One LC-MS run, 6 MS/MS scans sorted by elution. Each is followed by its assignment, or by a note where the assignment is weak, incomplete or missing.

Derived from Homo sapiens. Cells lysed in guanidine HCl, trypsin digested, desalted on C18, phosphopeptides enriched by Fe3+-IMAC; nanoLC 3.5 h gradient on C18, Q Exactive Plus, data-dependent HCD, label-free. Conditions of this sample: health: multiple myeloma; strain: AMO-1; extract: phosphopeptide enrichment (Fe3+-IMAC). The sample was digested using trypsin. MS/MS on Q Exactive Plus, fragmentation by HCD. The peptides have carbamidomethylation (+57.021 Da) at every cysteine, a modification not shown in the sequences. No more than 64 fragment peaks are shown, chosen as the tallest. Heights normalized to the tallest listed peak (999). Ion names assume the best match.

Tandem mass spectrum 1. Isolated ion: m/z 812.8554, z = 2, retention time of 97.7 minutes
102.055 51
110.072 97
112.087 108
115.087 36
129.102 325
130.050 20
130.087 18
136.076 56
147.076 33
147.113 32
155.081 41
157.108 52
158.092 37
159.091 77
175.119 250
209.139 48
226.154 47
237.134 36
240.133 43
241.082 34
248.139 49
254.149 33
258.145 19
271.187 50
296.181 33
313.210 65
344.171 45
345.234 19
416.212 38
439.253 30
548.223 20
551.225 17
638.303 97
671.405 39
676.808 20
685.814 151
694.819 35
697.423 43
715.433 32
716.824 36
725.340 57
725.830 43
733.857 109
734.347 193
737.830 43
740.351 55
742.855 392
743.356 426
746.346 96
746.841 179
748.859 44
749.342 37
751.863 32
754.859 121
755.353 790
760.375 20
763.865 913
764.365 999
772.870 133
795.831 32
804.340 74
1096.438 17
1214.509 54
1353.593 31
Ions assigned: 102.06 is imm. E, 112.09 is imm. R-17, 136.08 is imm. Y, 157.11 is y1-18, 158.09 is y1-17, 159.09 is imm. W, 175.12 is y1, 296.18 is b2-17, 313.21 is b2, 344.17 is y2-17, 439.25 is b4-18, 551.23 is b9^2, 638.30 is y4, 676.81 is b11-98^2, 685.81 is y11-98^2, 749.34 is y5-18, 760.38 is b7-98, 763.87 is precursor-98^2, 764.37 is precursor-98^2 M+1, 804.34 is precursor-17^2, 1214.51 is y10-98
Peptide matches: {"RRGSFSS[+79.9663]ENYWR": "less likely, 35%", "RRGS[+79.9663]FSSENYWR": "less likely, 35%", "RRGSFS[+79.9663]SENYWR": "less likely, 30%"}
The fragments leave the site open.
From protein: RNA demethylase ALKBH5 (ALKBH5, Q6P6C2)
Species: Homo sapiens

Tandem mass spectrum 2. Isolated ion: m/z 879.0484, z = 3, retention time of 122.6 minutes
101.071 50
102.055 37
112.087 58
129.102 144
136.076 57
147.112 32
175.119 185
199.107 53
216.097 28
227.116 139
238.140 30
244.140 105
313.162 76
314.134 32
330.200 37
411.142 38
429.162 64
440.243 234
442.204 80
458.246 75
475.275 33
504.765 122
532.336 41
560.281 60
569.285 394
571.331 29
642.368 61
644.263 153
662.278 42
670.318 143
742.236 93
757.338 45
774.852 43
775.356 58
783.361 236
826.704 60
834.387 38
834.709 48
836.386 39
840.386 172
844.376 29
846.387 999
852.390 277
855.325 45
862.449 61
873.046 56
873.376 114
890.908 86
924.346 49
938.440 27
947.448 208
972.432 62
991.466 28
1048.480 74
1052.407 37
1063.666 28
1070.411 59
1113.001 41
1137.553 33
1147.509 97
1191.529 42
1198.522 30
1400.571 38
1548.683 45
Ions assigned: 101.07 is imm. Q, 102.06 is imm. E, 112.09 is imm. R-17, 136.08 is imm. Y, 175.12 is y1, 216.10 is int. SQ, 227.12 is b2-17, 238.14 is y4^2, 244.14 is b2, 313.16 is b3-98, 314.13 is int. PES, 330.20 is y6^2, 411.14 is b3, 429.16 is int. PESD, 440.24 is y8^2, 442.20 is b4-98, 458.25 is y4-17, 475.28 is y4, 504.77 is y9^2, 560.28 is y10-18^2, 569.29 is y10^2, 571.33 is y5-17, 642.37 is y6-17, 644.26 is b6-98, 670.32 is y12^2, 742.24 is b6, 774.85 is y14-17^2, 775.36 is y14-17^2 M+1, 783.36 is y14^2, 844.38 is b8-98, 846.39 is precursor-98^3, 855.33 is b7, 862.45 is y8-17, 873.05 is precursor-18^3, 873.38 is precursor-17^3, 890.91 is y16^2, 924.35 is b8-18, 938.44 is y17-18^2, 947.45 is y17^2, 972.43 is b9-98, 1048.48 is y19^2, 1052.41 is b9-18, 1070.41 is b9, 1113.00 is y20^2, 1147.51 is y21-98^2, 1198.52 is b11-98, 1548.68 is y14-17
Peptide matches: {"SRS[+79.9663]ESDLSQPESDEEGYALSGRR": "almost certain, 99%"}
From protein: Probable E3 ubiquitin-protein ligase HERC1 (HERC1, Q15751)
Species: Homo sapiens

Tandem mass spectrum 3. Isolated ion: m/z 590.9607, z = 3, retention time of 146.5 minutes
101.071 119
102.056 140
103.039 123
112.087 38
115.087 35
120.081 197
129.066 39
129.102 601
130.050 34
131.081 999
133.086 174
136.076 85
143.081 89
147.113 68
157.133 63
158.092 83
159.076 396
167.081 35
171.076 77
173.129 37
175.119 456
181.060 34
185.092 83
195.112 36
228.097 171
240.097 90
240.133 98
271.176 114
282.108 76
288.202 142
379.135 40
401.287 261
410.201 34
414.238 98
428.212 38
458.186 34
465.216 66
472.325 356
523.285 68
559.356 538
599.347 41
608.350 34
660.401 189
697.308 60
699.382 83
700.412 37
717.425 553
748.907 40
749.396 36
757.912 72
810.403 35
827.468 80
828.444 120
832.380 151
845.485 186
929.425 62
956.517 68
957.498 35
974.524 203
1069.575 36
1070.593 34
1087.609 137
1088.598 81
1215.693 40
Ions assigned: 101.07 is imm. Q, 102.06 is imm. E, 112.09 is imm. R-17, 131.08 is a2, 158.09 is y1-17, 159.08 is b2, 175.12 is y1, 228.10 is b3-98, 271.18 is y2-17, 288.20 is y2, 401.29 is y3, 414.24 is y8-18^2, 428.21 is int. LEQG, 458.19 is b5-98, 472.33 is y4, 559.36 is y5, 599.35 is y11-18^2, 608.35 is y11^2, 660.40 is y6, 717.43 is y7, 757.91 is y14-98^2, 827.47 is y8-18, 845.49 is y8, 956.52 is y9-18, 957.50 is y9-17, 974.52 is y9, 1070.59 is y10-17, 1087.61 is y10, 1215.69 is y11
Peptide matches: {"SAS[+79.9663]TEKLEQGTSALIR": "more likely than not, 75%", "SAST[+79.9663]EKLEQGTSALIR": "less likely, 20%"}
The fragments leave the site open.
From protein: MAP7 domain-containing protein 3 (MAP7D3, Q8IWC1)
Species: Homo sapiens

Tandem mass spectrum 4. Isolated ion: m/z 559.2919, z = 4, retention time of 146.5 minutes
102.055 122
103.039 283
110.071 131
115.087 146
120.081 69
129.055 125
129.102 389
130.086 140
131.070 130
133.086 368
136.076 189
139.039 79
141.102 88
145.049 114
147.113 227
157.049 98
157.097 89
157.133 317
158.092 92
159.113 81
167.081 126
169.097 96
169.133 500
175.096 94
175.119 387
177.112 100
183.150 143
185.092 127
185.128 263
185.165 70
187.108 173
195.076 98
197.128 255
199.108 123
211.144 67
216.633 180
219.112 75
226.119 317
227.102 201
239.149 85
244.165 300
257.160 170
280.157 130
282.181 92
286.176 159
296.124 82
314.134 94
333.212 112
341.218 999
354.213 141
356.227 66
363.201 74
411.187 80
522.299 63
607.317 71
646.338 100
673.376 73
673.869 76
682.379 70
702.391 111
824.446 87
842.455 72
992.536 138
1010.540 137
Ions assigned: 102.06 is imm. E, 129.10 is y1-18, 130.09 is y1-17, 147.11 is y1, 157.13 is a2, 185.13 is b2, 280.16 is y5^2, 282.18 is b3, 333.21 is y3, 646.34 is y6, 673.38 is y13-18^2, 673.87 is y13-17^2, 682.38 is y13^2, 824.45 is y8-18, 842.46 is y8, 992.54 is y10-18, 1010.54 is y10
Peptide matches: {"LAPVPS[+79.9663]PEPQKPAPVSPESVK": "highly likely, 90%"}
From protein: Chromosome alignment-maintaining phosphoprotein 1 (CHAMP1, Q96JM3)
Species: Homo sapiens

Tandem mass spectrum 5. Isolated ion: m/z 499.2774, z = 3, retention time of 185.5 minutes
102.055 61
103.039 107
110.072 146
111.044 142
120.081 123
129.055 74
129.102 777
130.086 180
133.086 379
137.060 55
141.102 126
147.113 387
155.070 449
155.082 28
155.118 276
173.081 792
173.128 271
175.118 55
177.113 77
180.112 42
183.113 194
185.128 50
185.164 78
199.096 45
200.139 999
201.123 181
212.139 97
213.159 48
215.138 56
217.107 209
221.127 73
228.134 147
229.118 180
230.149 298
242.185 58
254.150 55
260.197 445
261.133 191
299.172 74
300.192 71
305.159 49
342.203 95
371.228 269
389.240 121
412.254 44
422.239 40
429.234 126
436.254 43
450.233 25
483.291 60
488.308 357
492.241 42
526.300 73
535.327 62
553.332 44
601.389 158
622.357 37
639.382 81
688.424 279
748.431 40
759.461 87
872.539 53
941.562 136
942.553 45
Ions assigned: 102.06 is imm. E, 129.10 is y1-18, 130.09 is y1-17, 147.11 is y1, 200.14 is a2, 228.13 is b2, 242.19 is y2-18, 260.20 is y2, 300.19 is int. SLV, 342.20 is int. LVE, 371.23 is y3-18, 389.24 is y3, 429.23 is int. SLVE, 488.31 is y4, 526.30 is b5-98, 601.39 is y5, 639.38 is b6-98, 688.42 is y6, 759.46 is y7, 872.54 is y8, 941.56 is y9-98
Peptide matches: {"NITKS[+79.9663]LASLVEIK": "highly likely, 90%", "NIT[+79.9663]KSLASLVEIK": "less likely, 5%"}
The fragments leave the site open.
From protein: Kinesin-like protein KIF21B (KIF21B, O75037)
Species: Homo sapiens

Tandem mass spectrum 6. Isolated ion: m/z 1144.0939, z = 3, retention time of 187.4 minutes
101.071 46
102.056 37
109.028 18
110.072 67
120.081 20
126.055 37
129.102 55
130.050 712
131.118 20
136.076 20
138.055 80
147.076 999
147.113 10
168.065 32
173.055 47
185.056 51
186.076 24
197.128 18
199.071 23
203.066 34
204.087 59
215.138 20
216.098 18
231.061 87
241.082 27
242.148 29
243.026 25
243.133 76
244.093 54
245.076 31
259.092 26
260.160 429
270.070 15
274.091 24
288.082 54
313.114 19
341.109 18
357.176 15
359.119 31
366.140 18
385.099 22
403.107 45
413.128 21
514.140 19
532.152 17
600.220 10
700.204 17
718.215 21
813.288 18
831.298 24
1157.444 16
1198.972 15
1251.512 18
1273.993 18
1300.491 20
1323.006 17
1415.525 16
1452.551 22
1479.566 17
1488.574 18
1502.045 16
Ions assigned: 101.07 is imm. Q, 102.06 is imm. E, 110.07 is imm. H, 130.05 is y1-17, 147.08 is y1, 173.06 is int. DG, 197.13 is int. LT-18, 203.07 is a2, 215.14 is int. LT, 216.10 is int. QD-28, 231.06 is b2, 241.08 is int. EE-18, 242.15 is y2-18, 243.13 is y2-17, 244.09 is int. QD, 245.08 is int. DE, 259.09 is int. EE, 260.16 is y2, 270.07 is b3-18, 288.08 is b3, 357.18 is int. DGAL, 359.12 is int. ADDG, 385.10 is b4-18, 403.11 is b4, 514.14 is b5-18, 532.15 is b5, 700.20 is b7-18, 718.22 is b7, 813.29 is b8-18, 831.30 is b8, 1251.51 is b12-98, 1300.49 is y22^2, 1415.53 is b25-98^2
Peptide matches: {"DDGDEEGLLTHS[+79.9663]EEELEHS[+79.9663]QDTDADDGALQ": "less likely, 20%", "DDGDEEGLLTHS[+79.9663]EEELEHSQDT[+79.9663]DADDGALQ": "less likely, 20%", "DDGDEEGLLT[+79.9663]HSEEELEHS[+79.9663]QDTDADDGALQ": "less likely, 15%", "DDGDEEGLLT[+79.9663]HSEEELEHSQDT[+79.9663]DADDGALQ": "less likely, 15%"}
The fragments leave the site open.